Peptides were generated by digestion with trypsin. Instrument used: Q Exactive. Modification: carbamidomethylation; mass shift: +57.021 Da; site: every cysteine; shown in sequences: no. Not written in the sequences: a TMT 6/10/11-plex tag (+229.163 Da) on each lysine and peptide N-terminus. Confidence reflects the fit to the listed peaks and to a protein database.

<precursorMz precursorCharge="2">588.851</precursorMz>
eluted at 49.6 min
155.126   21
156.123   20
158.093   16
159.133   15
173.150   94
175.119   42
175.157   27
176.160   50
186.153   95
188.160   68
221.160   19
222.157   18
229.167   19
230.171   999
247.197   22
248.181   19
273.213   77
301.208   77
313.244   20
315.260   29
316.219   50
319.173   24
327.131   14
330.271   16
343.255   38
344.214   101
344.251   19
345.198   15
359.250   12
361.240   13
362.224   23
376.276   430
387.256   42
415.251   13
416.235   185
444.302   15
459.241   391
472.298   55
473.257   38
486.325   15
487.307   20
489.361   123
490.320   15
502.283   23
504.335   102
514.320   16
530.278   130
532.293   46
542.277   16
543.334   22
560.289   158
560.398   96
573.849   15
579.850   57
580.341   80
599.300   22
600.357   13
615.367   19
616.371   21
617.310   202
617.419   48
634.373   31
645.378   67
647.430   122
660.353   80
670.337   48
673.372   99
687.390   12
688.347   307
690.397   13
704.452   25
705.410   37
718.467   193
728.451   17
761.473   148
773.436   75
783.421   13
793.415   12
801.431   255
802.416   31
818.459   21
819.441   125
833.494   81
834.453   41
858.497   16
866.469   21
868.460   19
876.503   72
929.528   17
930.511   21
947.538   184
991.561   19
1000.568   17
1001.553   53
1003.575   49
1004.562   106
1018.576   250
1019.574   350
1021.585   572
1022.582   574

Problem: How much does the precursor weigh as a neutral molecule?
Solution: Multiplying (m/z − 1.00728) by 2 gives a neutral mass of 1175.687 Da.

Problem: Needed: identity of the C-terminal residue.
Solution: Lysine, symbol K.

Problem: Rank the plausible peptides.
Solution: NDASAIK
Probability correct: 99%
Could also be: -

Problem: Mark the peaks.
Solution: {"230.171": "cleaved tag", "316.219": "a1", "344.214": "b1", "359.250": "y1-NH3", "376.276": "y1", "459.241": "b2", "489.361": "y2", "502.283": "a3", "530.278": "b3", "560.398": "y3", "579.850": "parent-H2O++", "580.341": "parent-NH3++", "599.300": "b4-H2O", "617.310": "b4", "647.430": "y4", "660.353": "a5", "670.337": "b5-H2O", "688.347": "b5", "718.467": "y5", "773.436": "a6", "783.421": "b6-H2O", "801.431": "b6", "833.494": "y6"}

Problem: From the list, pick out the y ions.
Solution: y1, y2, y3, y4, y5 and y6.

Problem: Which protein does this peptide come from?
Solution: 13 kDa ribonucleoprotein-associated protein (SNU13, P39990), residues 105 to 111.

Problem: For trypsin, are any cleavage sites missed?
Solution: It has none.